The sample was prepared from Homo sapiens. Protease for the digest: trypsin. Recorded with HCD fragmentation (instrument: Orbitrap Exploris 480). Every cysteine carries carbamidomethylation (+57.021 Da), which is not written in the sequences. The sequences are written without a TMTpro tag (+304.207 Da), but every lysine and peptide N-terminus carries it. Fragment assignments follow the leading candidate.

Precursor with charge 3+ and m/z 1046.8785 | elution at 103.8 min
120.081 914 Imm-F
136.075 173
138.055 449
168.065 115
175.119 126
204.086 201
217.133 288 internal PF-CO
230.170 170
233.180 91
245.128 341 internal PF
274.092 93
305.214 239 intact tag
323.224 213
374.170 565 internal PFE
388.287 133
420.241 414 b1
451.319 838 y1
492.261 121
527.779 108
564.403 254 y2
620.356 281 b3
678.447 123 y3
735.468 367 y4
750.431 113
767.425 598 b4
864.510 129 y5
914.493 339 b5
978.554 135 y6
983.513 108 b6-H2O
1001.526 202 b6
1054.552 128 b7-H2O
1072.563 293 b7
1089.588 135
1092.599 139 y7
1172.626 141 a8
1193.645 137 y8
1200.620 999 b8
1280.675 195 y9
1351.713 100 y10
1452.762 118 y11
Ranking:
#1 N(deam)SLFFSAQPFEITASTNNEGNLK | 99%
Mods: deamidation on N1
Calculated mass: 3137.6166 Da
Error: -0.9 ppm
Bond coverage: 18 of 22
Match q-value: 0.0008
Protein: Apolipoprotein B-100 (APOB, P04114)
Residues: 3035-3057
Measured neutral mass: 3137.614 Da
Order not shown by the fragments: S2-L3, P9-I12